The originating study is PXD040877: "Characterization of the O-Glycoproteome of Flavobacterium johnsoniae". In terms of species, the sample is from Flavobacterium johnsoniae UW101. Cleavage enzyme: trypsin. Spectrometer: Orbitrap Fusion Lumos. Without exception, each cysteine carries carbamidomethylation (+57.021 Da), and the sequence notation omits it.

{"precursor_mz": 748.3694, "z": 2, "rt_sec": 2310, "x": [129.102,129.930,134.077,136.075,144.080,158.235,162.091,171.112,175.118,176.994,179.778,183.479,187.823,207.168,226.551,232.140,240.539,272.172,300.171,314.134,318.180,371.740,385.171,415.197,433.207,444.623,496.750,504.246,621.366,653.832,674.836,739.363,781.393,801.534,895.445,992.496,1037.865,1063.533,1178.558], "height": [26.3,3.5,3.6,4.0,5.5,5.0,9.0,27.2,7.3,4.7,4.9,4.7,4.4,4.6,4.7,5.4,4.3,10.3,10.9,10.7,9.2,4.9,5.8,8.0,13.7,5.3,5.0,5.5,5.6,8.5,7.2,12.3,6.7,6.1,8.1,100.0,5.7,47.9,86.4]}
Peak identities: imm(Y) at 136.075 | a1 at 162.091 | int. LG at 171.112 | y1 at 175.118 | y2 at 232.140 | b2-H2O at 300.171 | b2 at 318.180 | b3-H2O at 415.197 | b3 at 433.207 | y8(2+) at 496.750 | b4 at 504.246 | y5 at 621.366 | y11(2+) at 653.832 | prec-H2O(2+) at 739.363 | y6 at 781.393 | y7 at 895.445 | y8 at 992.496 | y9 at 1063.533 | y10 at 1178.558
Call: [Acetyl]-FKDAPNCLYLGR, good
PTMs: acetylation on the N-terminus
Molecular formula: C67H102N18O19S
Error: -3.1 ppm
Matched intensity: 74%
Cleavages seen: 9 of 11
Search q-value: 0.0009
Protein: Glutamine--fructose-6-phosphate aminotransferase [isomerizing] (glmS, A5FLQ7)
Residues: 469-480
Protein's organism: Flavobacterium johnsoniae
Order not shown by the fragments: L8-L10